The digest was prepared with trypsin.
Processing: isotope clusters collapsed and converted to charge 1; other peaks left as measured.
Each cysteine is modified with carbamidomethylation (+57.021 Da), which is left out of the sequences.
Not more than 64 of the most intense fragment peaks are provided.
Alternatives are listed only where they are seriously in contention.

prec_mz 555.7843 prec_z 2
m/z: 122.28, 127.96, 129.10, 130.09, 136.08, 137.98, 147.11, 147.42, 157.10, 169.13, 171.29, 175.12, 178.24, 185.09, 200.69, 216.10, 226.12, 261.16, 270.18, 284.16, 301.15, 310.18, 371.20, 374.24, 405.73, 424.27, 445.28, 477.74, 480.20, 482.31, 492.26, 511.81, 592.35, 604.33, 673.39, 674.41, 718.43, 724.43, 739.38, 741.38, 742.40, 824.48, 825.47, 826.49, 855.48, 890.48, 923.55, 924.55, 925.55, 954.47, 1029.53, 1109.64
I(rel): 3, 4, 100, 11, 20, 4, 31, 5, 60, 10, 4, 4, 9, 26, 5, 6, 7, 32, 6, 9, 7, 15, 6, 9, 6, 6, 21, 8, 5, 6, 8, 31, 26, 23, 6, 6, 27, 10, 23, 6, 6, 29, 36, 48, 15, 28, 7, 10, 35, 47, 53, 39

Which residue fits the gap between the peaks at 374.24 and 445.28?
Observed 71.04, residue mass 71.04, matched to alanine (A).

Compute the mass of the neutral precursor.
Take the m/z, subtract 1.00728, multiply what remains by 2, and you get 1109.554 Da.

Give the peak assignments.
147.11 = y1+, 261.16 = y2+, 374.24 = y3+, 445.28 = y4+, 592.35 = y5+, 739.38 = y6+, 954.47 = y8+, 477.74 = y8++, 157.10 = b2+, 130.09 = y1-NH3+, 129.10 = a2+

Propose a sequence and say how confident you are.
GVTNM[Oxidation]FALNK
Estimated probability: 99%

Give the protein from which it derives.
Venom dipeptidyl peptidase 4 (LOC113507516, A0A7E5X0F6, Trichoplusia ni), residues 649 to 658.